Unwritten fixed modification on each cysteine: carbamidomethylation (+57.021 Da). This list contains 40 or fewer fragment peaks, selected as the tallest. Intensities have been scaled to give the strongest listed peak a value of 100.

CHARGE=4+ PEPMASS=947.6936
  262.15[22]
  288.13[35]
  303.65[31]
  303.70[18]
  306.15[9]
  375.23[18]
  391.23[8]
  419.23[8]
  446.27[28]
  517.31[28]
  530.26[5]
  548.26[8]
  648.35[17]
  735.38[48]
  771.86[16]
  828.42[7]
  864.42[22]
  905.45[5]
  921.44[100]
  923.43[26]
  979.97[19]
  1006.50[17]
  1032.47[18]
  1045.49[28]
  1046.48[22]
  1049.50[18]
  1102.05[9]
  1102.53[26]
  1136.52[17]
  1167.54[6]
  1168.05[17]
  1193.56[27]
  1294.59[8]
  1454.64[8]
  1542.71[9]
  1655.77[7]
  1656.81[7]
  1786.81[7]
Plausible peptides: {"GTFIEPNEIKEYHASEIMIMCTGSQGESMAALSR": 0.99}
Modifications: only the fixed ones
Formula: C160H255N43O55S4
Error: +2.4 ppm
Explained intensity: 74%
From protein: Ribonuclease J (rnj, A0AAX1K145)
Protein positions: 279-312
Species: Streptococcus mutans
Residues the ladder does not order: G1-F3, P6-E16, S33-R34
Explained peaks: 262.15: y2 | 288.13: b3-H2O | 306.15: b3 | 375.23: y3 | 391.23: a4 | 419.23: b4 | 446.27: y4 | 517.31: y5 | 530.26: b5-H2O | 548.26: b5 | 648.35: y6 | 735.38: y7 | 864.42: y8 | 921.44: y9 | 923.43: b16++ | 979.97: b17++ | 1032.47: y10-NH3 | 1045.49: b18++ | 1049.50: y10 | 1102.05: b19++ | 1136.52: y11 | 1167.54: b20++ | 1193.56: y12 | 1294.59: y13 | 1454.64: y14

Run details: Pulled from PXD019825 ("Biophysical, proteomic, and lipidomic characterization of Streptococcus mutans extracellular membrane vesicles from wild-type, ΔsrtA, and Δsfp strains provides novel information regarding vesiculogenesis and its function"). Species of origin: Streptococcus mutans serotype C. The sample: material: cytoplasmic membrane; medium: Terleckyj defined medium; genotype: wild type. The protease used was trypsin. The instrument used was Q Exactive HF.